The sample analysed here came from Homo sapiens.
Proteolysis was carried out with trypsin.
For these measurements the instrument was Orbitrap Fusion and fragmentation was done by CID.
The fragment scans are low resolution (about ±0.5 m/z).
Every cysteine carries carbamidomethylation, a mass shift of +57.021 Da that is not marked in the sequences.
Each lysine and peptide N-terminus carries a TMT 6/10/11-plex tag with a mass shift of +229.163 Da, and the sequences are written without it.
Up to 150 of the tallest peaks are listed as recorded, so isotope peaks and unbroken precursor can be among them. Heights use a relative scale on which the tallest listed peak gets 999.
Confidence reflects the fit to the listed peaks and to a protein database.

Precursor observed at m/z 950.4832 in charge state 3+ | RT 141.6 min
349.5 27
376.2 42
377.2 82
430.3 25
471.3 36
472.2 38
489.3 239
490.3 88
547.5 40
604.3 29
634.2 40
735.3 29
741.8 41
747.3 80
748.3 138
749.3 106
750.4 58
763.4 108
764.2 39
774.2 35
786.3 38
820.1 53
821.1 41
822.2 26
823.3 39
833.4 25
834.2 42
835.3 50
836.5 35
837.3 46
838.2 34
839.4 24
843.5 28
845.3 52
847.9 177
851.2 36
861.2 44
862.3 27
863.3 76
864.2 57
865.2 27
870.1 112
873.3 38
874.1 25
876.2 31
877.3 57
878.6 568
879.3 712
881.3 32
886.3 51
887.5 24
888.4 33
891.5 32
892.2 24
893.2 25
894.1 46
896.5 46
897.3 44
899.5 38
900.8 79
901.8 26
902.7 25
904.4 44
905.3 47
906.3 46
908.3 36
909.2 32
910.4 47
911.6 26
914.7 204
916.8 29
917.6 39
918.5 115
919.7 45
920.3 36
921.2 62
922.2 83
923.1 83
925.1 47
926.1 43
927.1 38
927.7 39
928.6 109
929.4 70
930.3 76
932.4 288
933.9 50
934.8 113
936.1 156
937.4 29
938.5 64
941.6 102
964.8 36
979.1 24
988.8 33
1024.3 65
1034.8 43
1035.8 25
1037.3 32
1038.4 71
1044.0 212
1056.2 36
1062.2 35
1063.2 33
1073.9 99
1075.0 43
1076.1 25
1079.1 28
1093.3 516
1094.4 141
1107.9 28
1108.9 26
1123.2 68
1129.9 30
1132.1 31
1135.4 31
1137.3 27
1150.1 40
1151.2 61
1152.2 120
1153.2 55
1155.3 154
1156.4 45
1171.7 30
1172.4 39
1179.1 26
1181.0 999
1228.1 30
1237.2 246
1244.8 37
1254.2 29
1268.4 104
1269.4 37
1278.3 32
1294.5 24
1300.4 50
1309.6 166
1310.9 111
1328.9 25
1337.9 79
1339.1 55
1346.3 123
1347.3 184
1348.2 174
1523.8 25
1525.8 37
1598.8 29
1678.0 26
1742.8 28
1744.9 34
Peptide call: FLGSEGTGN(+0.98)GQFLRPQGVAVDQEGR
ID confidence: 0.90
Modifications: deamidation on N9; Theoretical neutral mass: 2848.4307 Da; Mass error: -1.0 ppm; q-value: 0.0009; Protein match: E3 ubiquitin-protein ligase TRIM71 (TRIM71, Q2Q1W2); Precursor neutral mass: 2848.428 Da; Order taken from the database: L2-G3, G6-N9, G10-R14, P15-Q16, Q22-E23, G24-R25
Peak identities:
m/z 489.3: y4
m/z 604.3: y5 +D
m/z 774.2: y7 +AV
m/z 873.3: y8 +V
m/z 930.3: y9 +G
m/z 1155.3: y11 +PQ
m/z 879.3: y16^2
m/z 1044.0: y20^2
m/z 1152.2: y22^2 +SE
m/z 1237.2: y24^2 +LG
m/z 377.2: b1 +F
m/z 634.2: b4 +LGS
m/z 763.4: b5 +E
m/z 1093.3: b9
m/z 847.9: b14^2
m/z 1073.9: b19^2
m/z 1309.6: b23^2
m/z 870.1: y16-H2O^2
m/z 1181.0: b21^2 or y23^2
m/z 764.2: b5+i
m/z 1094.4: b9+i
m/z 1156.4: y11+i